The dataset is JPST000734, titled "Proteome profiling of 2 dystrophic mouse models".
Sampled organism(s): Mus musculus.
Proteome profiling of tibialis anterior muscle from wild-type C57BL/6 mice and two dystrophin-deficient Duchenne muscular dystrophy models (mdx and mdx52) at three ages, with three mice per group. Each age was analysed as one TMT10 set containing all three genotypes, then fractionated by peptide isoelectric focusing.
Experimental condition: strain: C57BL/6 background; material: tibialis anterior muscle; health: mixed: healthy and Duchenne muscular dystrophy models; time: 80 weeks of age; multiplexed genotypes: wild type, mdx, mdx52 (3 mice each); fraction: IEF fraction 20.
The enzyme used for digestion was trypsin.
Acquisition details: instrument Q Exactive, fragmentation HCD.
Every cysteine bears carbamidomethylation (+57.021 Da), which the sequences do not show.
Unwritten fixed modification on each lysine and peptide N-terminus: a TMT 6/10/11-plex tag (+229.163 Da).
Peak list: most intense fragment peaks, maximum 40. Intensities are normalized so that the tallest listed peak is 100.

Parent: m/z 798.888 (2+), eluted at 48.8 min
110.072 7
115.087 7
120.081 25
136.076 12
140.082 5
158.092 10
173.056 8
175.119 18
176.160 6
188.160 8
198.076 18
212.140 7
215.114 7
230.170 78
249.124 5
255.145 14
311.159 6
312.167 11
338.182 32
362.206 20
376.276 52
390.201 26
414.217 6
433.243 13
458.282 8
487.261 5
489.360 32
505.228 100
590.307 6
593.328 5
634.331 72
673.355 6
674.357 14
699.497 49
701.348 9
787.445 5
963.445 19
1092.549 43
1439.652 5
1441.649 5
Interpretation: CDPVFDFGTGPR (prob. 0.99)
Modifications: only the fixed ones
Chemical formula: C68[13C]4H106N17[15N]O21S
Theoretical neutral mass: 1595.7605 Da
Intensity explained: 58%
Bonds covered: 6 of 11
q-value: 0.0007
Observed mass: 1595.761 Da
Fragment matches:
| m/z | ion |
|---|---|
| 505.23 | b2 |
| 230.17 | intact tag |
| 634.33 | y6 |
| 1092.55 | y10 |
| 390.20 | b1 |
| 120.08 | imm(F) |
| 362.21 | a1 |
| 963.45 | b6 |
| 175.12 | y1 |
| 255.15 | y2-17 |
| 312.17 | y3-17 |
| 158.09 | y1-17 |
| 701.35 | b4 |
| 673.36 | a4 |
| 487.26 | y5 |